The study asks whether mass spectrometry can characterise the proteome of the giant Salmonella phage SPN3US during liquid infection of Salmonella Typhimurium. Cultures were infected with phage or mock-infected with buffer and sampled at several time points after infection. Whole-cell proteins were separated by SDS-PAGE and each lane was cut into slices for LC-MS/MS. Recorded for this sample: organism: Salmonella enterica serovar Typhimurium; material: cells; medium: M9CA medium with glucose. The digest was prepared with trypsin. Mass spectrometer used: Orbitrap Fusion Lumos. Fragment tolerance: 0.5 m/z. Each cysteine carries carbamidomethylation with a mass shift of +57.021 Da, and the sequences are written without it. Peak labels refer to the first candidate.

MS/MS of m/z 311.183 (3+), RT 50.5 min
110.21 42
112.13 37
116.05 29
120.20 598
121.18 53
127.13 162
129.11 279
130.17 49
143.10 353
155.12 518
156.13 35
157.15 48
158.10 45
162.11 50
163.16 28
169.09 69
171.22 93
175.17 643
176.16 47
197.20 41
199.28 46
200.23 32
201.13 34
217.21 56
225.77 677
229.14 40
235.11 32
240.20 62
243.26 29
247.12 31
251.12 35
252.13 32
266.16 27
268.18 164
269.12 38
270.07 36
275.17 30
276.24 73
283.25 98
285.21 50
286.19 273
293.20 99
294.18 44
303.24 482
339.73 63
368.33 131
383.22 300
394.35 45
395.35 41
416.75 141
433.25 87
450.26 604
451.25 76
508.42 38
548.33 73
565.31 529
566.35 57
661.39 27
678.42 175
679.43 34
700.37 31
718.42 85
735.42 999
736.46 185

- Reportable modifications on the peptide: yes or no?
  No, none.

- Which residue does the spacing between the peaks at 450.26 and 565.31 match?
  That is a gap of 115.05, so it matches aspartate (D) (residue mass 115.03).

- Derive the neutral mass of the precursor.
  930.527 Da, obtained as 3 × (m/z − 1.00728).

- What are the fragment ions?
  - 175.17: y1
- 303.24: y2
- 450.26: y3
- 225.77: y3^2
- 565.31: y4
- 283.25: y4^2
- 678.42: y5
- 339.73: y5^2
- 735.42: y6
- 368.33: y6^2
- 416.75: y7^2
- 197.20: b2
- 157.15: y1-H2O
- 285.21: y2-H2O
- 286.19: y2-NH3
- 433.25: y3-NH3
- 718.42: y6-NH3
- 120.20: imm. F
- 451.25: y3+i
- 566.35: y4+i
- 679.43: y5+i
- 736.46: y6+i

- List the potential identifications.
  1) VPGLDFKR: 99%

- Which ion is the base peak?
  m/z 735.42 is due to y6, that is, the last 6 residues (GLDFKR), charge 1+.

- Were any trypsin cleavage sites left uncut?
  1 (after K7).

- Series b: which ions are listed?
  b2.